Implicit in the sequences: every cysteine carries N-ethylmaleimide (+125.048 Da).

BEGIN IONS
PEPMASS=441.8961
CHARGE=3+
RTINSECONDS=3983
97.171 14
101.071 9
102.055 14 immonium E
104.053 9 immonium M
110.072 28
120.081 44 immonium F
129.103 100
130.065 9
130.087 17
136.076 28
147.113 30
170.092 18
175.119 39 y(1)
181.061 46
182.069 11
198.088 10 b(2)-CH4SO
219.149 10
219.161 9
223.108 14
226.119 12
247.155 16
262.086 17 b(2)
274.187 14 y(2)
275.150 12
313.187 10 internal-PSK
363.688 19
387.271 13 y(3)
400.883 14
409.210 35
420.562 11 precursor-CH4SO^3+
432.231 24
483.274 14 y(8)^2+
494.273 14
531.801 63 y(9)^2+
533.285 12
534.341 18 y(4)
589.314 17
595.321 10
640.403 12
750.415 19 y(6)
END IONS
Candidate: NM[+15.9949]PSKSEFIVR, confident, 99%
Modified residues: oxidation on M2 | Formula: C57H94N16O18S | Precursor error: +0.9 ppm

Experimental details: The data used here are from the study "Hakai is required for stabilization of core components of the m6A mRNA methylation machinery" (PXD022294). The sample analysed here came from Drosophila melanogaster. Conditions of this sample: strain: S2R+; material: cells; genotype: control knockdown (lacZ dsRNA). Digestion of the proteins employed trypsin. Fragmentation: HCD; instrument: Q Exactive Plus.